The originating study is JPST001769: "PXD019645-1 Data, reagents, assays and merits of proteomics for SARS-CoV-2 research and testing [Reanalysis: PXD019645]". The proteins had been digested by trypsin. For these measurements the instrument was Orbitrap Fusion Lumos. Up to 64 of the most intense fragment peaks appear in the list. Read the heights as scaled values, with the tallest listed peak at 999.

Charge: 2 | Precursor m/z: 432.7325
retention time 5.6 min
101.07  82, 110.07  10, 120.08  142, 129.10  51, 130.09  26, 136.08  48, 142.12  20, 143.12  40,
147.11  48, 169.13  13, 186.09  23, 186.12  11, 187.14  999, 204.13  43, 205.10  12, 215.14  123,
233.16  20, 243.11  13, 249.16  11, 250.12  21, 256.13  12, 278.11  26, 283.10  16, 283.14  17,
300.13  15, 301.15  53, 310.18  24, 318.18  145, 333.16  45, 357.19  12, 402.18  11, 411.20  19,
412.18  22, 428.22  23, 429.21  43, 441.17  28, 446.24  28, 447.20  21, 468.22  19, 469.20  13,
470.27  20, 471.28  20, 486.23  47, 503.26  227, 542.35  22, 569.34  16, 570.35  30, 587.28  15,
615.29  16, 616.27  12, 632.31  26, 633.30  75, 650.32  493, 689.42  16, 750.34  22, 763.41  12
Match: TLFGQNGK (secure, 99%)
Modified residues: none
Elemental formula: C38H61N11O12
Theoretical neutral mass: 863.4501 Da
Mass error: +0.4 ppm
Share of listed intensity explained: 82%
Annotation: 187.14 = a_2; 650.32 = y_6; 503.26 = y_5; 318.18 = y_3; 120.08 = imm(F); 215.14 = b_2; 101.07 = imm(Q); 633.30 = y_6-NH3; 301.15 = y_3-NH3; 129.10 = y_1-H2O; 147.11 = y_1; 486.23 = y_5-NH3; 333.16 = int(FGQ); 204.13 = y_2; 429.21 = y_4-NH3; 446.24 = y_4; 130.09 = y_1-NH3; 428.22 = y_4-H2O; 186.09 = int(GQ); 447.20 = int(FGQN); 300.13 = int(GQN); 243.11 = int(QN); 205.10 = int(FG); 763.41 = y_7; 186.12 = y_2-H2O